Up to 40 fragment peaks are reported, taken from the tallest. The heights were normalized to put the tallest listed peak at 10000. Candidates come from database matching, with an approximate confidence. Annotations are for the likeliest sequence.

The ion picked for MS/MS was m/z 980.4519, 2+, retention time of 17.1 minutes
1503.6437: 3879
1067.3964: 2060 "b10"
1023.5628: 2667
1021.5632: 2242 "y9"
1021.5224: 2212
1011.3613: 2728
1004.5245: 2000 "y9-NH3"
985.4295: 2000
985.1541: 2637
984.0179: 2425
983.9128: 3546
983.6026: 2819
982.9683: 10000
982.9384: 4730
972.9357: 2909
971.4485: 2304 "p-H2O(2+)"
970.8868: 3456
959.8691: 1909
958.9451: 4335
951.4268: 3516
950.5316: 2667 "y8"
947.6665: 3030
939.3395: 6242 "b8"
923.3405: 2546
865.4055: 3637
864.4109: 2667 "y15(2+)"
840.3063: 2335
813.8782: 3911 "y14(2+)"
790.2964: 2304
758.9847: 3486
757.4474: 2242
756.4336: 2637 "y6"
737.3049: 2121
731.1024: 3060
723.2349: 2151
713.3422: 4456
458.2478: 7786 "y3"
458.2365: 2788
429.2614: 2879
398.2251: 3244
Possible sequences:
* TMTTTC(cam)QDAGHAVKPWR | 0.90
Modified residues: carbamidomethylation on C6
Molecular formula: C82H130N26O26S2
Theoretical neutral mass: 1958.9091 Da
Precursor mass error: -10.1 ppm
Explained intensity: 26%
Bonds covered: 7 of 16
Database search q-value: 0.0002
Peptide ends: one end was not made by the enzyme
Residues whose order the peaks leave open: T1-M2, T4-D8, A12-K14, P15-R17

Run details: Experimental condition: organism: Macaca fascicularis; material: sperm. The protein sample was treated with trypsin for digestion. Spectrometer: timsTOF Pro.